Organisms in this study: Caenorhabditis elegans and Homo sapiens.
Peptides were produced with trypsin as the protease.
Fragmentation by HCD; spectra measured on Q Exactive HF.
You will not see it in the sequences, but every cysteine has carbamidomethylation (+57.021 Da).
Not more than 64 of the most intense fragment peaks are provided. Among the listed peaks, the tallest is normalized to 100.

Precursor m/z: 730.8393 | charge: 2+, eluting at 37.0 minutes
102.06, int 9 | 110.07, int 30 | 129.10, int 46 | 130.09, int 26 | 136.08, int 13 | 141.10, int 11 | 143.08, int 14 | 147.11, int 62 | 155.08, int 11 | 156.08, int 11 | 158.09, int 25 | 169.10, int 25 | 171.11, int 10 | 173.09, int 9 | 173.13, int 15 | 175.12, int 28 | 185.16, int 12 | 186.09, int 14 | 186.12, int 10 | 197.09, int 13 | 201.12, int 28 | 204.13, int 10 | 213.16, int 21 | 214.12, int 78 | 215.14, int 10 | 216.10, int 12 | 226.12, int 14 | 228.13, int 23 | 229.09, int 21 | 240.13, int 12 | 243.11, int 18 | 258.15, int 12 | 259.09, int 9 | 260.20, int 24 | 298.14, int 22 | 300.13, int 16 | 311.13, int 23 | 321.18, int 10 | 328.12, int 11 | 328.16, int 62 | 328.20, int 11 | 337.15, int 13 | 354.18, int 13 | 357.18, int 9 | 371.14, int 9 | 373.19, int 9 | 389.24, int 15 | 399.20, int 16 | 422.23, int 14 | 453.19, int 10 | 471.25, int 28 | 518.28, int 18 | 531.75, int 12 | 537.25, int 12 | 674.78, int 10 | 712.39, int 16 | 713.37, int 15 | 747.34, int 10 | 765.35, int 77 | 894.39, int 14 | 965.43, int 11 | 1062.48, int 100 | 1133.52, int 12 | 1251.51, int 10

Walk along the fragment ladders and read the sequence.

Precursor: m/z 730.8393; charge: 2+; neutral mass: 1459.664 Da.

y ladder from the C-terminus, baseline water + proton = 19.018:
y1 147.11: +128.09 = K
y3 321.18: +174.07 = tentatively S + S
y4 422.23: +101.05 = T
y5 537.25: +115.02 = D
y7 765.35: +228.10 = perhaps D + L/I, or E + V, or M + P, or N + N (order unknown)
y8 894.39: +129.04 = E
y9 965.43: +71.04 = A
y10 1062.48: +97.05 = P
y11 1133.52: +71.04 = A
From the last y ion up to MH+: 327.15 = a gap, not read here

b series read N-terminus first; origin at a proton (1.007):
b2 214.12: +213.11 = perhaps G + R, or N + V (order unknown)
b3 328.16: +114.04 = N
b4 399.20: +71.04 = A

What the steps support is {213.11}NAPAE{228.10}DT{174.07}K; they leave the rest open.

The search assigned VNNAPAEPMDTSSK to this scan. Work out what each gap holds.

VN accounts for the 213.11 gap (calc. 213.111).
PM accounts for the 228.10 gap (calc. 228.093).
SS accounts for the 174.07 gap (calc. 174.064).
Its calculated mass is 1459.661 Da, and the precursor gives 1459.664.

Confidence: 0.99
Fragment ions:
imm E	102.06
y1-H2O	129.10
y1-NH3	130.09
int. AP-CO	141.10
y1	147.11
int. NA-CO	158.09
int. AP	169.10
int. NA	186.09
a2	186.12
b2-NH3	197.09
b2	214.12
int. NN	229.09
int. APA	240.13
int. PAE	298.14
int. NNA	300.13
b3-NH3	311.13
y3	321.18
b3	328.16
int. NAPA	354.18
b4	399.20
y4	422.23
y10++	531.75
y5	537.25
y7-H2O	747.34
y7	765.35
y8	894.39
y9	965.43
y10	1062.48
y11	1133.52